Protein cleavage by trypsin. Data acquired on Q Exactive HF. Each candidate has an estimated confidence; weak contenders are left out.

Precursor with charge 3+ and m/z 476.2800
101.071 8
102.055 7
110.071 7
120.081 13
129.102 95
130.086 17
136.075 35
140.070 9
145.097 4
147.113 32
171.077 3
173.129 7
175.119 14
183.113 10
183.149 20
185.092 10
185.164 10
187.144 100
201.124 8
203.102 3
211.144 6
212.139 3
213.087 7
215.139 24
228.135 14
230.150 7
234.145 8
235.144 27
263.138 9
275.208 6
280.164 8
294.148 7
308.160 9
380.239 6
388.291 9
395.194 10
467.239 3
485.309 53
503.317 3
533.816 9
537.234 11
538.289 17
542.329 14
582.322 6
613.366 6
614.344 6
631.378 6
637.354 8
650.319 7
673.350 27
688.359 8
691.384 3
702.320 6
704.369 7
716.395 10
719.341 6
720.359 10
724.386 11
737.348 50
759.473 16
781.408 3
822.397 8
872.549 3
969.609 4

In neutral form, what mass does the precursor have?
Using (m/z − 1.00728) × 3, the mass is 1425.818 Da.

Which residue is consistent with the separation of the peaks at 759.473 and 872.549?
The interval measures 113.076 and matches leucine or isoleucine (L/I), residue mass 113.084.

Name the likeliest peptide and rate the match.
ETLNPIKQDIKK
Probability: 99%

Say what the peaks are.
Q immonium = 101.071, a1 = 102.055, y1-H2O = 129.102, y1-NH3 = 130.086, y1 = 147.113, a2 = 203.102, b2-H2O = 213.087, y2 = 275.208, y6 2+ = 380.239, y3 = 388.291, y8 2+ = 485.309, y4 = 503.317, y9-NH3 2+ = 533.816, y9 2+ = 542.329, internal-PIKQD = 582.322, y5-H2O = 613.366, y5-NH3 = 614.344, y5 = 631.378, y6 = 759.473, y7 = 872.549, y8 = 969.609

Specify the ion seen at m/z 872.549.
The signal at m/z 872.549 corresponds to y7, namely the last 7 residues (IKQDIKK), charge 1+.

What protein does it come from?
Inorganic pyrophosphatase (100120530, A0A7M7Q2M4), residues 118 to 129.